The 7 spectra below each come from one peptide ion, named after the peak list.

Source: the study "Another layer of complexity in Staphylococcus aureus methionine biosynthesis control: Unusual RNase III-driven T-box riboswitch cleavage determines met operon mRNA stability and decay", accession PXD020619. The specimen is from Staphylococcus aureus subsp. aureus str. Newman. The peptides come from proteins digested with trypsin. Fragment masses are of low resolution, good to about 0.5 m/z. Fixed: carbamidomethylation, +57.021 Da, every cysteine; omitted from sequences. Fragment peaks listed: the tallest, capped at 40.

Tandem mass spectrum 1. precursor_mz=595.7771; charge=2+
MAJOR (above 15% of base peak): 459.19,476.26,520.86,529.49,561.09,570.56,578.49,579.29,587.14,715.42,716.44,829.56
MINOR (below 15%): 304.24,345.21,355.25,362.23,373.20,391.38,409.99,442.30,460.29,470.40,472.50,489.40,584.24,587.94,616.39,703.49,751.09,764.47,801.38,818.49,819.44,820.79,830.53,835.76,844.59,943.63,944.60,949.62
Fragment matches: [(355.25, "b3-18"), (362.23, "y3"), (373.20, "b3"), (459.19, "y4-17 or a4"), (470.40, "b4-17"), (476.26, "y4"), (529.49, "b9^2"), (587.14, "precursor-18^2"), (616.39, "b5"), (715.42, "b6"), (716.44, "b6 13C"), (818.49, "y7"), (819.44, "y7 13C"), (829.56, "b7"), (830.53, "b7 13C"), (943.63, "b8"), (944.60, "b8 13C"), (949.62, "y8")]
Top candidate: KIMNEVNNND
ID confidence: 99%
Other contenders: nothing close
Molecular formula: C47H79N15O19S
Precursor mass error: -0.1 ppm

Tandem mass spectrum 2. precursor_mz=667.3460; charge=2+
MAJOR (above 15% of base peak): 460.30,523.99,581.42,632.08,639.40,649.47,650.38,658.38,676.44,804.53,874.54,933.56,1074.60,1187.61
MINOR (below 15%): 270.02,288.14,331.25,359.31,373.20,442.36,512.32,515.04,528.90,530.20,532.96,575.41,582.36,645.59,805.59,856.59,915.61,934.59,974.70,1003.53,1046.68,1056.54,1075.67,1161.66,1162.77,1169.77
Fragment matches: [(288.14, "b3"), (331.25, "y3"), (373.20, "a4"), (442.36, "y4-18"), (460.30, "y4"), (512.32, "b5-18"), (515.04, "y9-18^2"), (523.99, "y9^2"), (530.20, "b5"), (575.41, "y5"), (581.42, "y10^2"), (632.08, "y11^2"), (676.44, "y6"), (804.53, "y7"), (805.59, "y7 13C"), (856.59, "b8-18"), (874.54, "b8"), (915.61, "y8-18"), (933.56, "y8"), (934.59, "y8 13C"), (1003.53, "b9"), (1046.68, "y9"), (1056.54, "b10-18"), (1074.60, "b10"), (1075.67, "b10 13C"), (1161.66, "y10"), (1162.77, "y10 13C"), (1169.77, "b11-18"), (1187.61, "b11")]
Top candidate: ATDIEKTDEAIK
ID confidence: 99%
Other contenders: nothing close
Molecular formula: C56H96N14O23
Precursor mass error: +0.1 ppm

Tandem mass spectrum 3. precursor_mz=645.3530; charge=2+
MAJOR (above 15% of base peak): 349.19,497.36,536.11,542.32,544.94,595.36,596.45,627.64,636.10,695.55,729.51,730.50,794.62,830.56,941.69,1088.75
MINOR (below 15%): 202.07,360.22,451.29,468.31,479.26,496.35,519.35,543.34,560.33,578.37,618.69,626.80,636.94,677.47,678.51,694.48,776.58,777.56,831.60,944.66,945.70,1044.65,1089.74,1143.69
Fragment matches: [(202.07, "b2"), (349.19, "b3"), (468.31, "a4"), (479.26, "b4-17"), (496.35, "b4"), (497.36, "y4"), (544.94, "y9^2"), (578.37, "b5-17"), (595.36, "b5"), (596.45, "y5"), (636.10, "precursor-18^2"), (677.47, "b6-17"), (694.48, "b6"), (695.55, "y6"), (776.58, "b7-17 or y7-18"), (777.56, "y7-17"), (794.62, "y7"), (941.69, "y8"), (1044.65, "b9"), (1088.75, "y9"), (1089.74, "y9 13C"), (1143.69, "b10")]
Top candidate: SNFFVVVNHVK
ID confidence: 99%
Other contenders: nothing close
Molecular formula: C61H92N16O15
Precursor mass error: -1.1 ppm

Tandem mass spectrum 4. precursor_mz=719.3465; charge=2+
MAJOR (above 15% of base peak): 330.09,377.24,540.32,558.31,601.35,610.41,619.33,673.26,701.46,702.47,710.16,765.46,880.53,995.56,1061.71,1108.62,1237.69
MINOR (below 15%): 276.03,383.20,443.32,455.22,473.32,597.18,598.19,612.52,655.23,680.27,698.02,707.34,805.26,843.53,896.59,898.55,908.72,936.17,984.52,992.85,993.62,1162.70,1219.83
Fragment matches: [(330.09, "b3"), (377.24, "y3"), (383.20, "y6^2"), (443.32, "b4"), (540.32, "y4"), (558.31, "b5"), (610.41, "y10-18^2"), (619.33, "y10^2"), (655.23, "b6-18"), (673.26, "b6"), (710.16, "precursor-18^2"), (765.46, "y6"), (880.53, "y7"), (898.55, "b8"), (995.56, "y8"), (1061.71, "b9"), (1108.62, "y9"), (1162.70, "b10"), (1237.69, "y10")]
Top candidate: TVELDDPQYTTR
ID confidence: 99%
Other contenders: nothing close
Molecular formula: C61H96N16O24
Precursor mass error: +0.1 ppm

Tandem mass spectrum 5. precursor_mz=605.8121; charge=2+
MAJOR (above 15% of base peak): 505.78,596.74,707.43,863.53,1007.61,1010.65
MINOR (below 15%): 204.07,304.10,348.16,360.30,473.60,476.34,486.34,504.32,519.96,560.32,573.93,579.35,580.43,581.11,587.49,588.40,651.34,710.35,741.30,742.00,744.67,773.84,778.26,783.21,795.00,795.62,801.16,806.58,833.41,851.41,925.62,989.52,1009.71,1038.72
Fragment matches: [(204.07, "y2"), (348.16, "b3"), (360.30, "y4"), (476.34, "a5"), (486.34, "b5-18"), (504.32, "b5"), (505.78, "y10^2"), (560.32, "y6"), (596.74, "precursor-18^2"), (651.34, "b6"), (707.43, "y7"), (710.35, "a7"), (806.58, "y8"), (833.41, "b8-18"), (851.41, "b8"), (863.53, "y9"), (989.52, "b10-18"), (1007.61, "b10"), (1010.65, "y10")]
Top candidate: SIM[Oxidation]GVM[Oxidation]SLGVGK
ID confidence: 99%
Other contenders: nothing close
Molecular formula: C50H91N13O17S2
Precursor mass error: -0.1 ppm

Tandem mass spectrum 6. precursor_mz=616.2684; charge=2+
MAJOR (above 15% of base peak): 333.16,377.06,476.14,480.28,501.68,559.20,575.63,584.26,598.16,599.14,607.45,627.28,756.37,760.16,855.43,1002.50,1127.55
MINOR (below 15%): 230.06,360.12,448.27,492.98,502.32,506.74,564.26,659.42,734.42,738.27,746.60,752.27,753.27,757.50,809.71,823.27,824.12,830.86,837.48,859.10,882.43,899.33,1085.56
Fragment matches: [(230.06, "b2"), (333.16, "y3"), (360.12, "b3-17"), (377.06, "b3"), (448.27, "a4"), (476.14, "b4"), (480.28, "y4"), (501.68, "y8^2"), (559.20, "y9^2"), (607.45, "precursor-18^2"), (627.28, "y5"), (738.27, "y6-18"), (752.27, "b6"), (756.37, "y6"), (757.50, "y6 13C"), (837.48, "y7-18"), (855.43, "y7"), (882.43, "b7-17"), (899.33, "b7"), (1002.50, "y8"), (1085.56, "b9")]
Top candidate: NDM[Oxidation]VEFFGEK
ID confidence: 99%
Other contenders: nothing close
Molecular formula: C54H78N12O19S
Precursor mass error: -0.4 ppm

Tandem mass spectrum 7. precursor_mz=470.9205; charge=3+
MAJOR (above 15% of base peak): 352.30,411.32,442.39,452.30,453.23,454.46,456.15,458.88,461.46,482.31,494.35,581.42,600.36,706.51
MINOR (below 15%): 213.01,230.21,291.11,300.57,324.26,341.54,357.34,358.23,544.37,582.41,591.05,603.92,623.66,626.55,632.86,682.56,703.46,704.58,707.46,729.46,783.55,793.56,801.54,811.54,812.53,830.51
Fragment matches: [(230.21, "b2"), (411.32, "y3"), (482.31, "y4"), (581.42, "y5"), (600.36, "b5"), (632.86, "b11^2 or y11-18^2"), (682.56, "y6"), (729.46, "b6"), (811.54, "y7"), (812.53, "b7-18"), (830.51, "b7")]
Top candidate: KTQLEETVAYTK
ID confidence: 99%
Other contenders: nothing close
Molecular formula: C62H103N15O22
Precursor mass error: -0.4 ppm